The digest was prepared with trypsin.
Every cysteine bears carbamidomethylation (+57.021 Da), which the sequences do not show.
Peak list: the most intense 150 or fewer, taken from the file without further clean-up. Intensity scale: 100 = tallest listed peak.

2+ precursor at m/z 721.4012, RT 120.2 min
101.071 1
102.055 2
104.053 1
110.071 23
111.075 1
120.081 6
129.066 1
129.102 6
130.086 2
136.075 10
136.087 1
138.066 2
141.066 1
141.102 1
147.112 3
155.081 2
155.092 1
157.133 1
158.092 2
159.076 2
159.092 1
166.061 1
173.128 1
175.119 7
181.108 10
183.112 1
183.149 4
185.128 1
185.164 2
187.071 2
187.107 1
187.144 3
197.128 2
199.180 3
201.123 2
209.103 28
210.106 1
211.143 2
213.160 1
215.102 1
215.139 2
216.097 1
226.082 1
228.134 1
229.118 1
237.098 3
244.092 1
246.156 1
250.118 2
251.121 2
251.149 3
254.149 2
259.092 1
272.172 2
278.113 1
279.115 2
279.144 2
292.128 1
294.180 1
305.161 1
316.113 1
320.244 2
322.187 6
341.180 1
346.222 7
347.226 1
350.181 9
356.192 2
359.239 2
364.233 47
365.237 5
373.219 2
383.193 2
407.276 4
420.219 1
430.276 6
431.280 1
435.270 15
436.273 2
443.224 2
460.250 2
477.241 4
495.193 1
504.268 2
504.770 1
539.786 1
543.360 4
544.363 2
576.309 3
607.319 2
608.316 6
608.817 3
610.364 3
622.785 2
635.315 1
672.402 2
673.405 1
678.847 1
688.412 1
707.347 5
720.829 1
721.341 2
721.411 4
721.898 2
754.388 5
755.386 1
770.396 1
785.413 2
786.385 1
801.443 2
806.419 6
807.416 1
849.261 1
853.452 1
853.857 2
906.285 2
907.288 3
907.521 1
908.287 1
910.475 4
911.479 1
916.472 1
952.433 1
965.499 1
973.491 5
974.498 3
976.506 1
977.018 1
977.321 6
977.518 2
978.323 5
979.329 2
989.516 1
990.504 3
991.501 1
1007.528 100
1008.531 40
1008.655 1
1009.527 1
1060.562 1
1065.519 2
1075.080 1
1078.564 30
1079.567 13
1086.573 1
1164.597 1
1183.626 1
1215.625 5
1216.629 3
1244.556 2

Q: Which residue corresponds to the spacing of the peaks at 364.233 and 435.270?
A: The gap amounts to 71.037; the matching residue is alanine (A) at residue mass 71.037.

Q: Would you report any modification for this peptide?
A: No.

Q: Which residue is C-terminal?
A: R, arginine.

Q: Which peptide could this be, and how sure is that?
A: {"LLHAPGVFFSPTR": 0.99}

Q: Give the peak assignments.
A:
ion	m/z
y1+	175.12
y3+	373.22
y4+	460.25
y5+	607.32
y6+	754.39
y7+	853.45
y8+	910.48
y9+	1007.53
y9++	504.27
y10+	1078.56
y10++	539.79
y11+	1215.63
y11++	608.32
b3+	364.23
b4+	435.27
b7+	688.41
y1-NH3+	158.09
y3-NH3+	356.19
y4-NH3+	443.22
y9-H2O+	989.52
y9-NH3+	990.50
y10-H2O+	1060.56
b3-H2O+	346.22
a2+	199.18
a4+	407.28
int(PG)	155.08
int(HA-CO)	181.11
int(HA)	209.10
int(LH)	251.15
int(PGV)	254.15
int(LHA)	322.19
int(PGVFFS)	635.32
imm H	110.07
imm F	120.08
imm H isotope	111.08
int(HA) isotope	210.11
b3-H2O+ isotope	347.23
b3+ isotope	365.24
b4+ isotope	436.27
y9++ isotope	504.77
y11++ isotope	608.82
y6+ isotope	755.39
y8+ isotope	911.48
y9-NH3+ isotope	991.50
y9+ isotope	1008.53
y9+ 2nd isotope	1009.53
y10+ isotope	1079.57
y11+ isotope	1216.63

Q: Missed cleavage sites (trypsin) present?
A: Zero missed sites.

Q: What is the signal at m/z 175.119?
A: The ion observed at m/z 175.119 is y1+. It represents the last residue (R), charge 1+.